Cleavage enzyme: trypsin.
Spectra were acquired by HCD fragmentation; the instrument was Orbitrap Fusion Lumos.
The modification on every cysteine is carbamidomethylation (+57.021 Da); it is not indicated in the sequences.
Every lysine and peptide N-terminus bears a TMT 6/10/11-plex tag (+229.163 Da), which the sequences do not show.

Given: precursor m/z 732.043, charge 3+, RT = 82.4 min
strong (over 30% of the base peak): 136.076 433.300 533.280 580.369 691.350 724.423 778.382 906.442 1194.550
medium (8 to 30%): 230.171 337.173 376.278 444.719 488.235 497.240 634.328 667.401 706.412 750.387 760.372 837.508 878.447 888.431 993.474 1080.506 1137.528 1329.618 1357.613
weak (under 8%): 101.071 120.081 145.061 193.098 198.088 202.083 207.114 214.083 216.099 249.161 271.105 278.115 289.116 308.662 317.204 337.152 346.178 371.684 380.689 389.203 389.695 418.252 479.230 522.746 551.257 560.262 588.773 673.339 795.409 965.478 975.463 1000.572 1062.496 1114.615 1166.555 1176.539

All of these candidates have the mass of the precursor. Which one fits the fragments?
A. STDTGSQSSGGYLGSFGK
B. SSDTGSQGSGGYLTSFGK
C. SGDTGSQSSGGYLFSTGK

Candidate A. Matched b and y ions stand at 20 for A, 5 for B and 3 for C.

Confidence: 0.99
Peak identities: 376.278 = y1 +K; 433.300 = y2 +G; 580.369 = y3 +F; 667.401 = y4 +S; 724.423 = y5 +G; 837.508 = y6 +L; 1000.572 = y7 +Y; 1114.615 = y9 +GG; 317.204 = b1 +S; 418.252 = b2 +T; 533.280 = b3 +D; 634.328 = b4 +T; 691.350 = b5 +G; 778.382 = b6 +S; 906.442 = b7 +Q; 993.474 = b8 +S; 1080.506 = b9 +S; 1137.528 = b10 +G; 1194.550 = b11 +G; 1357.613 = b12 +Y; 706.412 = y5-H2O; 673.339 = b5-H2O; 760.372 = b6-H2O; 888.431 = b7-H2O; 975.463 = b8-H2O; 1062.496 = b9-H2O; 1176.539 = b11-H2O; 750.387 = a6; 878.447 = a7; 965.478 = a8; 1166.555 = a11; 1329.618 = a12; 145.061 = internal GS; 198.088 = internal SQ-H2O; 202.083 = internal SGG; 216.099 = internal SQ; 278.115 = internal GGY; 289.116 = internal SSGG; 101.071 = immonium Q; 120.081 = immonium F; 136.076 = immonium Y; 230.171 = whole tag